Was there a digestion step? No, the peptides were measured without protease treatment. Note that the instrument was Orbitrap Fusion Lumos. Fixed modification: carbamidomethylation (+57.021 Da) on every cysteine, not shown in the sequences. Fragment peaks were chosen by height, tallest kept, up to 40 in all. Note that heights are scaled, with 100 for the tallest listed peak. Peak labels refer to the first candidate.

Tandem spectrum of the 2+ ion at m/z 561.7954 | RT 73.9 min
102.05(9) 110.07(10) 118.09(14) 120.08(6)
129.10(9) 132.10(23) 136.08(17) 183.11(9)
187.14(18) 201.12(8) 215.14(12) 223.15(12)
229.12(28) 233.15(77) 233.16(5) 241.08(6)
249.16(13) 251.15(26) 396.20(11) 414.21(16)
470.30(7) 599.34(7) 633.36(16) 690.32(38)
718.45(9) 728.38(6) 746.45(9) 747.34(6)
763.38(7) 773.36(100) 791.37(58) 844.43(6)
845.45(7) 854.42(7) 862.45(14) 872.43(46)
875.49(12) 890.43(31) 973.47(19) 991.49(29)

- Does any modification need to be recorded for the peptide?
  None to report.

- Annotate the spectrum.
  * 102.05 = immonium E
* 110.07 = immonium H
* 120.08 = immonium F
* 132.10 = y1
* 136.08 = immonium Y
* 183.11 = internal TV-H2O
* 201.12 = internal TV
* 215.14 = y2-H2O
* 223.15 = a2
* 233.15 = y2
* 251.15 = b2
* 396.20 = b3-H2O
* 414.21 = b3
* 690.32 = b5
* 763.38 = a6
* 773.36 = b6-H2O
* 791.37 = b6
* 854.42 = y7-H2O
* 862.45 = a7
* 890.43 = b7
* 973.47 = b8-H2O
* 991.49 = b8

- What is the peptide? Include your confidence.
  #1 HLYFETVTI - high

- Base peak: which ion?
  The peak at m/z 773.36 is b6-H2O: the first 6 residues (HLYFET), charge 1+ after loss of water.

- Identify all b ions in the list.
  b2, b3, b5, b6, b7 and b8.

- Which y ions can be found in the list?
  y1 and y2.

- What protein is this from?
  BOS complex subunit NOMO1 (NOMO1, Q15155, Homo sapiens), residues 383 to 391; number of other genes with the same peptide: 2.